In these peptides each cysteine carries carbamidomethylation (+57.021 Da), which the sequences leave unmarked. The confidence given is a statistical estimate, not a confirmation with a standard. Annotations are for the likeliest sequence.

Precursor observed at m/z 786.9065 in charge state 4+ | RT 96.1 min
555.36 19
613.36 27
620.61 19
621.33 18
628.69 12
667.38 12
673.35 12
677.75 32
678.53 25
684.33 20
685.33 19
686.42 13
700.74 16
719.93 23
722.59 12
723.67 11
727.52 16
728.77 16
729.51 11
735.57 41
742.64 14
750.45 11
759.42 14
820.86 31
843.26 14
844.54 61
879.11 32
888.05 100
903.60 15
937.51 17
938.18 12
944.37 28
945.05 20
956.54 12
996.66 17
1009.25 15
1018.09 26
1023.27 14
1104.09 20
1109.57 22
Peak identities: 888.05 = y15++, 844.54 = y14++, 735.57 = y12++, 879.11 = y15-H2O++, 677.75 = y11++, 820.86 = y21+++, 613.36 = y5, 1018.09 = y17++, 719.93 = b13-H2O++, 1109.57 = b10, 684.33 = b6, 1104.09 = b19++, 937.51 = y8, 667.38 = b6-NH3
Peptide call: LLSQNQPSQIFLSMSDNFRPVQPLNNR at M+1, more likely than not

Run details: Organisms in this study: Mus musculus and Rattus norvegicus. Conditions of this sample: material: brain membrane fraction; treatment: affinity purification with anti-NRX1-3; method: Orbitrap Elite, CID top10. Proteolysis: trypsin. Peptide fragmentation: CID. Fragments were measured at unit resolution, so match them within 0.5 m/z.